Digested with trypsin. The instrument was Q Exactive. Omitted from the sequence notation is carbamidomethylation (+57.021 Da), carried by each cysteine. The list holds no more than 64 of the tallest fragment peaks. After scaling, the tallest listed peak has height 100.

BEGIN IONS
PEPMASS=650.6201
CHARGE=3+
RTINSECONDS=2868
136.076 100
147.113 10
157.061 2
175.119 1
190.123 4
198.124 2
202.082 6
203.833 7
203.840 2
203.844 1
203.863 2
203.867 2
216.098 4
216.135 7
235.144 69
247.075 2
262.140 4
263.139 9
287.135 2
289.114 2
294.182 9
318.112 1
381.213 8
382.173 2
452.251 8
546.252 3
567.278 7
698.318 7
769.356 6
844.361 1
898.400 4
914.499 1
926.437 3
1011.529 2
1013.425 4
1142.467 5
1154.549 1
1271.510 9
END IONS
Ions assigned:
147.113: y1
294.182: y2
381.213: y3
452.251: y4
567.278: y5
698.318: y6
769.356: y7
898.400: y8
1013.425: y9
1142.467: y10
1271.510: y11
844.361: y15^2
263.139: b2
235.144: a2
198.124: int SK-H2O
202.082: int SN
216.135: int SK
247.075: int MD
289.114: int SNS
318.112: int AMD
136.076: Y immonium
What it could be: {"YVSNSKEEN[+0.9840]EAMDASFK": "very strong"}
Modifications: deamidation on N9 | Mass error: +1.2 ppm | Matched intensity: 87% | Bond coverage: 12 of 16 | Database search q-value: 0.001 | Measured neutral mass: 1948.838 Da | Residues whose order the peaks leave open: Y1-V2, S3-K6